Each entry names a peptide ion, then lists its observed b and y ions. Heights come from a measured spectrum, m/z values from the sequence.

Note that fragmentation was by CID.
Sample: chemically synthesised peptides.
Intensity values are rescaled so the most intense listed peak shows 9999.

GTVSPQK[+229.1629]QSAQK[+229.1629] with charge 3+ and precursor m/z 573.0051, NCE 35
[686.919, 9999] <y(8)++>
[662.403, 3899] <y(4)>
[504.334, 3798] <y(2)>
[730.435, 3401] <y(9)++>
[528.306, 2600] <b(8)++>
[376.276, 2199] <y(1)>
[607.341, 1999] <b(10)++>
[464.277, 1500] <b(7)++>
[790.462, 1300] <y(5)>
[671.370, 1100] <b(11)++>
[779.969, 1000] <y(10)++>
[345.177, 900] <b(4)>
[638.393, 600] <y(7)++>
[442.230, 300] <b(5)>
[258.145, 200] <b(3)>
[395.735, 200] <y(5)++>
[575.371, 200] <y(3)>
[927.546, 200] <b(7)>

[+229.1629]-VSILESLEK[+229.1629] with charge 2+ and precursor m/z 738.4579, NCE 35
[705.434, 9999] <y(4)>
[1147.677, 9599] <y(8)>
[947.561, 8798] <y(6)>
[771.481, 7499] <b(5)>
[834.477, 6899] <y(5)>
[529.355, 6801] <b(3)>
[642.439, 6699] <b(4)>
[376.276, 6000] <y(1)>
[416.271, 5200] <b(2)>
[1100.640, 5200] <b(8)>
[329.239, 4599] <b(1)>
[505.318, 4099] <y(2)>
[858.513, 3300] <b(6)>
[618.402, 2700] <y(3)>
[1060.645, 2500] <y(7)>
[971.597, 1899] <b(7)>
[530.826, 1700] <y(7)++>
[417.742, 1000] <y(5)++>

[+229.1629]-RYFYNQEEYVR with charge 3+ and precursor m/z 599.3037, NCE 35
[680.330, 9999] <b(8)++>
[761.862, 8485] <b(9)++>
[550.754, 7577] <y(8)++>
[551.288, 4848] <b(6)++>
[811.396, 4243] <b(10)++>
[566.293, 3635] <y(4)>
[412.201, 3332] <y(6)++>
[487.258, 2727] <b(5)++>
[615.809, 2727] <b(7)++>
[437.251, 2424] <y(3)>
[823.394, 2424] <y(6)>
[695.336, 2121] <y(5)>
[696.403, 2121] <b(3)>
[549.335, 1515] <b(2)>
[175.119, 909] <y(1)>
[386.271, 606] <b(1)>
[430.237, 606] <b(4)++>
[193.639, 303] <b(1)++>
[274.187, 303] <y(2)>
[348.705, 303] <b(3)++>
[469.222, 303] <y(7)++>
[705.820, 303] <y(10)++>
[859.466, 303] <b(4)>
[937.437, 303] <y(7)>

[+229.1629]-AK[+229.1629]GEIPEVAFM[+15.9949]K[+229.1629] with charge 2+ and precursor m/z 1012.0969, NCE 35
[670.380, 9999] <y(3)>
[957.613, 4599] <b(5)>
[844.529, 3601] <b(4)>
[1066.580, 2500] <y(7)>
[677.411, 1800] <b(9)++>
[861.997, 1700] <y(11)++>
[658.465, 1300] <b(2)>
[1183.709, 1200] <b(7)>
[1282.777, 1200] <b(8)>
[523.311, 1100] <y(2)>
[1353.814, 1000] <b(9)>
[376.276, 800] <y(1)>
[1365.729, 800] <y(10)>
[1500.883, 800] <b(10)>
[840.485, 700] <y(5)>
[1179.665, 700] <y(8)>
[741.417, 600] <y(4)>
[641.892, 500] <b(8)++>
[715.487, 400] <b(3)>
[750.945, 400] <b(10)++>
[969.528, 400] <y(6)>
[1647.918, 400] <b(11)>
[592.358, 300] <b(7)++>
[824.463, 300] <b(11)++>
[1308.707, 300] <y(9)>
[301.207, 200] <b(1)>
[683.368, 200] <y(10)++>
[1054.666, 100] <b(6)>

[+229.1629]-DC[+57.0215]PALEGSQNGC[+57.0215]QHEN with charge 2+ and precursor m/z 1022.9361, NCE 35
[956.909, 9999] <b(15)++>
[915.444, 5400] <b(6)>
[786.402, 2800] <b(5)>
[1130.428, 2400] <y(10)>
[892.388, 2199] <b(14)++>
[1646.710, 2099] <b(13)>
[673.318, 1800] <b(4)>
[1301.599, 1700] <b(10)>
[1187.556, 1400] <b(9)>
[345.197, 1200] <b(1)>
[505.228, 1100] <b(2)>
[972.466, 1100] <b(7)>
[1518.651, 1100] <b(12)>
[1059.498, 900] <b(8)>
[858.316, 800] <y(7)>
[1259.471, 800] <y(11)>
[744.273, 700] <y(6)>
[1358.621, 700] <b(11)>
[1540.645, 700] <y(14)>
[1372.555, 600] <y(12)>
[399.162, 500] <y(3)>
[1700.675, 500] <y(15)>
[1073.406, 400] <y(9)>
[602.281, 300] <b(3)>
[687.252, 200] <y(5)>
[850.841, 200] <y(15)++>
[986.374, 200] <y(8)>
[1443.592, 100] <y(13)>

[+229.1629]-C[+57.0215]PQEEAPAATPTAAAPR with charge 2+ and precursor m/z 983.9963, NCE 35
[1577.792, 9999] <y(16)>
[1023.558, 9198] <y(11)>
[944.435, 6401] <b(6)>
[873.397, 5698] <b(5)>
[1094.595, 5297] <y(12)>
[390.201, 4299] <b(1)>
[1223.638, 3300] <y(13)>
[683.383, 3100] <y(7)>
[744.355, 2800] <b(4)>
[1284.609, 2199] <b(10)>
[1183.562, 1700] <b(9)>
[784.431, 1500] <y(8)>
[1352.680, 1500] <y(14)>
[855.468, 1300] <y(9)>
[1112.524, 1200] <b(8)>
[615.312, 1000] <b(3)>
[926.505, 800] <y(10)>
[789.400, 600] <y(16)++>
[1695.821, 600] <b(15)>
[1624.784, 500] <b(14)>
[586.331, 400] <y(6)>
[414.246, 300] <y(4)>
[740.873, 300] <y(15)++>
[343.209, 200] <y(3)>
[485.283, 200] <y(5)>
[1041.487, 200] <b(7)>
[1480.739, 200] <y(15)>
[1482.710, 200] <b(12)>
[1553.747, 200] <b(13)>
[1792.874, 200] <b(16)>
[487.254, 100] <b(2)>